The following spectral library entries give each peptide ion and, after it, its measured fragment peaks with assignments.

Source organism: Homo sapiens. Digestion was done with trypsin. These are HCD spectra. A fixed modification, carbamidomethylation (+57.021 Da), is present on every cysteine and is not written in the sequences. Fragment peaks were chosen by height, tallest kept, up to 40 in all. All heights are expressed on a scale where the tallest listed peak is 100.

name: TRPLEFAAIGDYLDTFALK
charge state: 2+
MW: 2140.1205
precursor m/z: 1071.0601
Peak m/z	Intensity	annotation
120.081	67	imm. F
129.102	59	y1-H2O
130.086	31	y1-NH3
136.076	56	imm. Y
147.113	56	y1
175.119	32
241.130	35	b2-NH3
258.157	28	b2
260.196	55	y2
331.234	36	y3
478.303	24	y4
551.255	29
579.349	58	y5
597.337	25	b5
664.343	19
694.382	19	y6
758.421	26
779.368	33
815.436	29	b7
823.411	21	b15-H2O++
832.927	21
878.440	32
879.429	18
886.480	49	b8
932.478	31	b17-H2O++
970.522	31	y8
971.544	27
999.563	60	b9
1039.536	17
1045.564	27
1062.567	26	parent-NH3++
1142.571	18	y10
1171.612	100	b11
1201.713	19
1334.669	36	b12
1447.759	21	b13
1448.748	25
1562.782	59	b14
1881.921	19	b17
1882.940	25	b17 iso1
ID confidence: very strong

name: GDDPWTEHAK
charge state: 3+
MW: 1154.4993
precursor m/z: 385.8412
Peak m/z	Intensity	annotation
110.072	13	imm. H
125.072	14
127.051	87
129.103	17	y1-H2O
130.066	12
130.087	7	y1-NH3
145.062	34	a2
147.114	12	y1
159.092	29	imm. W
167.056	12
173.056	63	b2
185.057	15
185.093	24	internal DP-CO
203.067	11	internal DD-CO
209.104	9	internal HA
213.088	11	internal DP
218.150	10	y2
221.085	11
225.044	55
231.062	14	internal DD
239.096	42
240.096	9
253.142	35
256.145	20	internal PW-CO
284.140	21	internal PW
288.084	13	b3
290.149	8	y7+++
295.104	20
299.064	14
355.209	21	y3
368.158	12	internal TEH
377.681	15	y6-NH3++
425.714	18	y7-H2O++
434.721	100	y7++
439.196	9	internal TEHA
484.256	20	y4
492.234	11	y8++
585.301	81	y5
753.366	7	y6-H2O
771.380	72	y6
ID confidence: very strong